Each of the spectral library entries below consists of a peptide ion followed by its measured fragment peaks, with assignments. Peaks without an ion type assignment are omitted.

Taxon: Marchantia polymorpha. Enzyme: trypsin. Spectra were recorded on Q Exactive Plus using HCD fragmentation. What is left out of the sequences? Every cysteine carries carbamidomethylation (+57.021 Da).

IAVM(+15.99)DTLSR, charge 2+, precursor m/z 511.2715
143.118 = 24 internal AV-CO,
157.133 = 56 a2,
158.092 = 7 y1-NH3,
171.112 = 15 internal AV,
175.119 = 24 y1,
185.128 = 100 b2,
219.115 = 8 internal VM(+15.99)-CO,
247.110 = 12 internal VM(+15.99),
262.150 = 12 y2,
263.069 = 5 internal M(+15.99)D,
284.196 = 12 b3,
318.146 = 6 internal AVM(+15.99),
337.676 = 11 y6-CH4SO++,
360.669 = 5 y6-H2O++,
362.136 = 5 internal VM(+15.99)D,
369.675 = 23 y6++,
375.234 = 12 y3,
387.211 = 20 y7-CH4SO++,
410.203 = 5 y7-H2O++,
419.209 = 53 y7++,
422.728 = 7 y8-CH4SO++,
454.728 = 8 y8++,
476.282 = 33 y4,
479.271 = 8 parent-CH4SO++,
591.308 = 77 y5,
674.345 = 45 y6-CH4SO,
738.343 = 97 y6,
773.414 = 46 y7-CH4SO,
837.411 = 56 y7,
844.450 = 31 y8-CH4SO,
908.448 = 48 y8
Probability: 99%

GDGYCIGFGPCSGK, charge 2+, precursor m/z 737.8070
120.081 = 32 immonium F,
129.102 = 31 y1-H2O,
136.075 = 66 immonium Y,
147.112 = 22 y1,
204.133 = 9 y2,
230.077 = 13 b3,
291.166 = 11 y3,
381.124 = 16 internal GYC,
548.243 = 18 y5,
605.263 = 45 y6,
752.338 = 21 y7,
809.355 = 100 y8,
922.440 = 39 y9,
1082.474 = 45 y10
Probability: 99%

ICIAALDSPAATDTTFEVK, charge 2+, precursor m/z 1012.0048
129.102 = 6 y1-H2O,
130.086 = 5 y1-NH3,
133.043 = 5 immonium C(cam),
147.112 = 11 y1,
185.129 = 5 internal IA,
246.126 = 16 a2,
246.181 = 8 y2,
256.165 = 16 internal IAA,
274.121 = 100 b2,
345.158 = 30 internal CIA,
369.248 = 9 internal IAAL,
375.224 = 5 y3,
387.205 = 45 b3,
416.195 = 52 internal CIAA,
430.248 = 5 a4,
456.207 = 4 internal PAATD,
458.242 = 30 b4,
501.284 = 15 a5,
522.292 = 9 y4,
529.279 = 51 b5,
614.369 = 6 a6,
623.341 = 7 y5,
642.363 = 12 b6,
724.388 = 13 y6,
757.392 = 7 b7,
839.413 = 8 y7,
844.414 = 4 b8,
940.462 = 15 y8,
1082.540 = 6 y10,
1179.586 = 91 y11,
1266.619 = 63 y12,
1363.630 = 7 y13-H2O,
1381.646 = 80 y13,
1494.727 = 50 y14,
1565.762 = 35 y15,
1636.801 = 28 y16,
1749.890 = 9 y17
Probability: 99%

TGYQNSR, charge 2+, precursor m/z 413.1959
101.071 = 8 immonium Q,
112.087 = 4 immonium R-NH3,
131.081 = 20 a2,
136.076 = 100 immonium Y,
159.076 = 27 b2,
175.119 = 13 y1,
193.097 = 16 internal GY-CO,
221.092 = 4 internal GY,
262.151 = 5 y2,
292.131 = 6 internal YQ,
334.161 = 11 y5++,
376.194 = 32 y3,
404.188 = 7 parent-H2O++,
486.239 = 5 y4-H2O,
487.224 = 17 y4-NH3,
504.252 = 67 y4,
667.315 = 38 y5,
724.336 = 48 y6
Probability: 99%

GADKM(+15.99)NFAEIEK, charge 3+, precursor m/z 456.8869
101.071 = 57 a2,
102.055 = 13 immonium E,
120.081 = 100 immonium F,
129.066 = 28 b2,
129.102 = 52 y1-H2O,
130.086 = 22 y1-NH3,
147.112 = 36 y1,
173.091 = 4 internal AE-CO,
201.086 = 9 internal AE,
215.138 = 9 internal EI-CO,
219.114 = 3 internal FA,
225.123 = 4 internal EI-H2O,
243.133 = 9 internal EI,
244.129 = 18 internal DK,
258.144 = 24 y2-H2O,
276.155 = 23 y2,
314.171 = 6 internal AEI,
372.183 = 4 b4,
382.159 = 3 b7-NH3++,
389.239 = 21 y3,
390.671 = 4 b7++,
500.270 = 13 y4-H2O,
518.281 = 23 y4,
519.221 = 4 b5,
563.279 = 3 y9++,
569.268 = 6 b6-CH4SO,
588.798 = 6 y10-CH4SO++,
589.318 = 53 y5,
612.285 = 4 y10-NH3++,
616.237 = 8 b6-NH3,
620.796 = 11 y10++,
633.266 = 23 b6,
736.386 = 4 y6,
850.428 = 4 y7,
933.461 = 5 y8-CH4SO
Probability: 99%

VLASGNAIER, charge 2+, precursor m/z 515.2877
102.055 = 4 immonium E,
112.087 = 2 immonium R-NH3,
131.081 = 2 internal AS-CO,
157.133 = 5 internal LA-CO,
158.092 = 2 y1-NH3,
159.076 = 3 internal AS,
172.071 = 2 internal GN,
175.118 = 12 y1,
185.129 = 6 internal LA,
185.164 = 72 a2,
186.087 = 9 internal NA,
213.159 = 41 b2,
284.196 = 5 b3,
299.171 = 3 internal NAI,
304.160 = 2 y2,
400.207 = 2 y8-H2O++,
417.245 = 3 y3,
456.748 = 2 y9-H2O++,
488.283 = 4 y4,
602.322 = 4 y5,
659.344 = 15 y6,
728.369 = 3 y7-H2O,
746.377 = 38 y7,
799.404 = 4 y8-H2O,
817.413 = 100 y8,
930.497 = 10 y9
Probability: 99%